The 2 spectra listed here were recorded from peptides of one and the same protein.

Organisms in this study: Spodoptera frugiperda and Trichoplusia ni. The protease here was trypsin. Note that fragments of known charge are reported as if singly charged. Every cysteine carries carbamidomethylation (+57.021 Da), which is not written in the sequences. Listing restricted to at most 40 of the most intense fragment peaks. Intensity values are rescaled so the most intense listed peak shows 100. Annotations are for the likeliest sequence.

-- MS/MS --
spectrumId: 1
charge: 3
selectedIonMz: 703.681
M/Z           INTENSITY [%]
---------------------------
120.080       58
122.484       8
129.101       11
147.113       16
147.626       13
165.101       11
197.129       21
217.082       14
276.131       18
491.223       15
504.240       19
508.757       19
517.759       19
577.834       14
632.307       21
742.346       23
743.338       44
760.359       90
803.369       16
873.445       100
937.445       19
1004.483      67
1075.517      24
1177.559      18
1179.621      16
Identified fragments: y1 +K at 147.113; y4 +NNE at 504.240; y5 +Q at 632.307; y6 +Q at 760.359; y7 +L at 873.445; y8 +M at 1004.483; y9 +A at 1075.517; b2 +FQ at 276.131; b4 +NT at 491.223; y1-H2O at 129.101; y6-H2O at 742.346; y6-NH3 at 743.338; int. SE at 217.082; immonium F at 120.080
Interpretation: FQNTLSEITAMLQQNNEK (high, 99%)

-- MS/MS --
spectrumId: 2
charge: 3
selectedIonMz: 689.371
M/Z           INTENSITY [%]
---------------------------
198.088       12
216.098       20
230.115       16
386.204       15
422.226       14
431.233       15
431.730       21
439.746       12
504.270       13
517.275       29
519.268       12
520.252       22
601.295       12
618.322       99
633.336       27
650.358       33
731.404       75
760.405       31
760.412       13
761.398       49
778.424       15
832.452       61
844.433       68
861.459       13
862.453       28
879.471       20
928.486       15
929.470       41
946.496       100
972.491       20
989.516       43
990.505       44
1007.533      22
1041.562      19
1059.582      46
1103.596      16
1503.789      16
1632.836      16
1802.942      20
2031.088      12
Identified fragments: y4 at 517.275; y5 +T at 618.322; y6 +L at 731.404; y7 +T at 832.452; y8 +N at 946.496; y9 +L at 1059.582; b2 +QS at 216.098; b6 at 650.358; b7 +Q at 778.424; b8 +T at 879.471; b9 +Q at 1007.533; b9 2+ at 504.270; y3-NH3 at 386.204; y5-NH3 at 601.295; y8-H2O at 928.486; y8-NH3 at 929.470; y9-H2O at 1041.562; b2-H2O at 198.088; b5-H2O at 519.268; b5-NH3 at 520.252; b6-NH3 at 633.336; b7-H2O at 760.412; b7-NH3 at 761.398; b8-H2O at 861.459; b8-NH3 at 862.453; b8-H2O 2+ at 431.233; b8-NH3 2+ at 431.730; b9-H2O at 989.516; b9-NH3 at 990.505; b10-NH3 at 1103.596; int. QT at 230.115
Interpretation: QSLAHLQTQLNTLTNQQK (high, 99%)

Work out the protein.
Gamma-taxilin (LOC113499300, A0A7E5W4D6, Trichoplusia ni).

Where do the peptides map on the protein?
FQNTLSEITAMLQQNNEK (161-178), QSLAHLQTQLNTLTNQQK (414-431).

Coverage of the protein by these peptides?
5%, that is 36 of 670 residues.